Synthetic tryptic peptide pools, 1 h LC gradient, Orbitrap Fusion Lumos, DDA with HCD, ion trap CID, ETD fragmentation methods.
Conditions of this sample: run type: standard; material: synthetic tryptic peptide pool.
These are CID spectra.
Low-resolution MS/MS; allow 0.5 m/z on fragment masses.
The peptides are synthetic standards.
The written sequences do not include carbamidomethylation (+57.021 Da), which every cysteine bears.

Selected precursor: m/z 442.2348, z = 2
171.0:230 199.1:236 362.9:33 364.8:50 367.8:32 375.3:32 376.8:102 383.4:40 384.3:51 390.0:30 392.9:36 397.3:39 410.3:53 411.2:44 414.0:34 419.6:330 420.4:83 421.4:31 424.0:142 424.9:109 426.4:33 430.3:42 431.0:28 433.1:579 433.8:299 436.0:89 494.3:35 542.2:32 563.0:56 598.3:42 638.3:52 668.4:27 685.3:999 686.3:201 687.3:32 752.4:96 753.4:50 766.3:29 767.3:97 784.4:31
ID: VVSAHGSNL (99%)
Modified residues: none | Molecular formula: C37H62N12O13 | Theoretical neutral mass: 882.4559 Da | Error: -1.0 ppm | Matched intensity: 62% | Backbone bonds with an ion: 6 of 8 | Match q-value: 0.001 | Specificity: one end was not made by the enzyme | Residues whose order the peaks leave open: A4-H5, G6-S7
Peak annotations: 685.3 (y7+), 433.1 (prec-H2O++), 199.1 (b2+), 171.0 (a2+), 686.3 (y7+ 13C), 376.8 (b8++), 767.3 (y8-NH3+), 752.4 (b8+), 638.3 (b7+), 753.4 (b8+ 13C), 598.3 (y6+), 392.9 (y8++), 494.3 (b5+), 784.4 (y8+), 766.3 (y8-H2O+), 668.4 (y7-NH3+)